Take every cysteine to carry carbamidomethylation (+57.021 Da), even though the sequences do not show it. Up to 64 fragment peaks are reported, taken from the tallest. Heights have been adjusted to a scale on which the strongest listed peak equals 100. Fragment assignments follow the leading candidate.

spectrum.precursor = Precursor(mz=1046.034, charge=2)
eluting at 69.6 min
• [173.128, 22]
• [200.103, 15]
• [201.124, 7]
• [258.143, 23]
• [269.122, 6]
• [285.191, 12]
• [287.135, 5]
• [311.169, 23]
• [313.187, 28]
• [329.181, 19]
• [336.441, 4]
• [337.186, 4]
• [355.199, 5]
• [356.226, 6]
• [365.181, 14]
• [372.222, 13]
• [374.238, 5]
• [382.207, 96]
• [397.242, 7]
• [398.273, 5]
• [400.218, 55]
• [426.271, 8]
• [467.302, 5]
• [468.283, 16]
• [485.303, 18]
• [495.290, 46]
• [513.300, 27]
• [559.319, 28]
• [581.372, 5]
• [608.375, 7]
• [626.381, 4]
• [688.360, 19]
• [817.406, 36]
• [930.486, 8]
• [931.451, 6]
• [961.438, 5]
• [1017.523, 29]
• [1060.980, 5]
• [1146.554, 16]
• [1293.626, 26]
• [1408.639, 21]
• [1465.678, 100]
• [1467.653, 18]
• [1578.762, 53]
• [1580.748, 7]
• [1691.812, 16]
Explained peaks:
y3 +QVK: 374.238
y5 +GQ: 559.319
y6 +E: 688.360
y7 +E: 817.406
y8 +I: 930.486
y9 +S: 1017.523
y10 +E: 1146.554
y11 +F: 1293.626
y12 +D: 1408.639
y13 +G: 1465.678
y14 +L: 1578.762
b2 +SI: 201.124
b3 +G: 258.143
b4 +A: 329.181
b5 +A: 400.218
b6 +I: 513.300
b7 +L: 626.381
y3-H2O: 356.226
b4-H2O: 311.169
b5-H2O: 382.207
b6-H2O: 495.290
b7-H2O: 608.375
a2: 173.128
a5: 372.222
a6: 485.303
internal GAA: 200.103
internal IGAA: 313.187
Potential peptides:
1) SIGAAILGDFESIEEGQQVK (99%)
PTMs: none | Formula: C91H147N23O33 | Monoisotopic mass: 2090.0532 Da | Matched intensity: 83% | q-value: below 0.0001 | Protein: ATP synthase subunit alpha (atpA, A0A9R0P570) | Position in protein: 73-92 | Organism: Amycolatopsis mediterranei

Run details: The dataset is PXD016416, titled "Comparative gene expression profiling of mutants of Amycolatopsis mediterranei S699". The biological source of the sample is Amycolatopsis mediterranei S699. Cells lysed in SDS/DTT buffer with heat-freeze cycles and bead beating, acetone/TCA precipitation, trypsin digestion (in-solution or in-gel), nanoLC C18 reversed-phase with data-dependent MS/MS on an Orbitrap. Conditions of this sample: material: cells. The digesting enzyme was trypsin. MS used: Q Exactive.